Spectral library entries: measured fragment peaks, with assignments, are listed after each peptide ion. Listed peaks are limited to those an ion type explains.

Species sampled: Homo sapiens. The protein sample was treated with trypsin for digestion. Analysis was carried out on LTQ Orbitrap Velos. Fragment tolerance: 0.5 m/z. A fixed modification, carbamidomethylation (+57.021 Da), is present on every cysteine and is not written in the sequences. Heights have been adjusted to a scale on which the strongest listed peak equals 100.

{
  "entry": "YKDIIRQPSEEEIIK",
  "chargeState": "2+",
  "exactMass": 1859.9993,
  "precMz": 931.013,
  "peak_mz": [857.7, 801.3, 745.0, 727.8, 1601.7, 1359.7, 922.2, 1488.7, 1230.5, 1489.7, 917.5, 789.3, 1602.6, 785.4, 407.2, 502.4, 790.4, 631.4, 1228.6, 1342.7, 900.3, 633.1, 1213.6, 1454.7, 1214.7, 520.4],
  "I": [100.0, 94.4, 84.9, 84.4, 45.8, 41.5, 36.0, 35.3, 32.8, 32.4, 24.3, 21.4, 19.1, 18.9, 14.7, 14.3, 13.0, 10.5, 9.7, 9.0, 7.7, 6.7, 5.9, 5.7, 4.7, 4.5],
  "label": ["b14++", "b13++", "b12++", "y12++", "b13", "b11", "precursor-H2O++", "b12", "b10", "b12 iso1", "b7", "b6", "b13 iso1", "y13++", "b3", "y4", "b6 iso1", "y5", "y10", "b11-NH3", "b7-NH3", "b5", "b10-NH3", "y12", "b10-NH3 iso1", "b4"]
}
How sure: confident

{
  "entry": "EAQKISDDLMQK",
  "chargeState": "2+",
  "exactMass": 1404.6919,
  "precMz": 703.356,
  "peak_mz": [694.2, 634.2, 836.3, 949.3, 552.4, 519.3, 772.3, 754.2, 887.2, 950.2, 837.3, 869.2, 635.2, 1077.5, 520.3, 311.2, 773.2, 749.3, 657.2, 275.1, 755.4, 553.5],
  "I": [100.0, 29.0, 25.9, 21.8, 15.7, 13.7, 12.0, 10.3, 9.3, 9.1, 7.6, 6.6, 5.8, 5.5, 4.6, 4.5, 2.9, 2.8, 2.5, 2.4, 1.8, 1.1],
  "label": ["precursor-H2O++", "y5", "y7", "y8", "b5-H2O", "y4", "b7", "b7-H2O", "b8", "y8 iso1", "y7 iso1", "b8-H2O", "y5 iso1", "y9", "y4 iso1", "b3-H2O", "b7 iso1", "y6", "b6", "y2", "b7-H2O iso1", "b5-H2O iso1"]
}
How sure: confident

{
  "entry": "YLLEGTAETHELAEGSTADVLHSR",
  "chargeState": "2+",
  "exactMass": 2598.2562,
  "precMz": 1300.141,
  "peak_mz": [1242.4, 1557.5, 611.3, 1162.4, 1042.7, 1355.6, 1357.8, 1988.7, 1244.5, 1243.3, 1851.9, 1484.6, 1989.8, 709.2, 1358.6, 1245.5, 1356.7, 1043.8, 1171.5, 1722.6, 898.6, 548.3, 1105.5, 594.3, 512.4, 1224.6, 1216.5, 1873.9, 1614.8, 862.0, 1701.7, 1041.2, 1218.6, 1087.6, 797.5, 593.1, 1226.4, 1337.4, 678.6],
  "I": [100.0, 57.2, 54.0, 48.3, 45.8, 39.8, 39.6, 38.9, 37.9, 37.1, 33.4, 33.0, 32.7, 26.6, 25.7, 25.2, 24.2, 23.7, 21.8, 21.2, 20.3, 17.5, 15.9, 15.8, 15.5, 15.5, 12.9, 12.0, 11.9, 11.8, 11.3, 10.6, 9.0, 8.1, 8.0, 7.6, 7.4, 7.4, 7.1],
  "label": ["y12", "b14", "y5", "y22++", "y10", "y13", "b12", "b19", "b11", "y12 iso1", "y17", "y14", "b19 iso1", "y6-NH3", "b12 iso1", "b11 iso1", "y13 iso1", "y10 iso1", "y11", "y16", "y8", "a5", "y21++", "y5-NH3", "y4", "y12-H2O", "a11", "b18", "b15", "y16++", "b16", "y20++", "y23++", "a10", "y7", "y5-H2O", "b11-H2O", "y13-H2O", "y13++"]
}
How sure: confident

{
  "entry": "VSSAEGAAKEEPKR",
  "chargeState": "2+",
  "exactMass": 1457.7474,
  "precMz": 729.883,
  "peak_mz": [985.5, 636.9, 720.7, 400.3, 857.4, 1059.3, 658.3, 493.3, 786.4, 529.3, 680.2, 1284.5, 986.5, 930.4, 787.5, 1060.5, 1114.5, 593.4, 530.3, 659.4, 912.5, 928.6, 401.3, 1285.5, 1272.6, 558.0, 1115.6, 511.3, 327.2, 474.3, 929.8, 503.1, 256.1, 464.7, 383.2],
  "I": [100.0, 90.0, 82.4, 70.6, 65.0, 55.1, 54.5, 50.9, 50.6, 50.5, 46.9, 46.6, 24.9, 23.4, 23.2, 22.7, 21.2, 20.5, 19.5, 19.2, 19.2, 15.6, 14.9, 14.0, 13.3, 13.1, 11.8, 9.5, 7.5, 6.5, 6.3, 5.7, 5.5, 5.2, 5.2],
  "label": ["y9", "y12++", "precursor-H2O++", "y3", "y7", "b11", "y5", "y9++", "y6", "y4", "y13++", "b13", "y9 iso1", "b10", "y6 iso1", "b11 iso1", "y10", "y11++", "y4 iso1", "y5 iso1", "b10-H2O", "y8", "y3 iso1", "b13 iso1", "y12", "y10++", "y10 iso1", "y4-H2O", "b4-H2O", "b5", "y8 iso1", "a6", "b3-H2O", "y8++", "y3-NH3"]
}
How sure: confident

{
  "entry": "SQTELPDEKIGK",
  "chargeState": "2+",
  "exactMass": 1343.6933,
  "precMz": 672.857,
  "peak_mz": [786.4, 663.6, 899.5, 787.3, 1028.5, 565.4, 541.2, 574.3, 768.5, 559.1, 1129.3, 216.1, 1141.7, 753.4, 771.2, 560.2, 531.2, 204.2, 754.6, 1111.7],
  "I": [100.0, 53.4, 33.8, 25.5, 21.1, 18.6, 15.2, 14.7, 12.1, 10.0, 9.5, 7.6, 6.4, 4.1, 3.2, 2.9, 2.9, 2.5, 2.2, 2.0],
  "label": ["y7", "precursor-H2O++", "y8", "y7 iso1", "y9 or b9", "y10++", "b5-H2O", "y5", "y7-H2O", "b5", "y10", "b2", "b10", "b7-H2O", "b7", "b5 iso1", "a5", "y2", "b7-H2O iso1", "y10-H2O"]
}
How sure: confident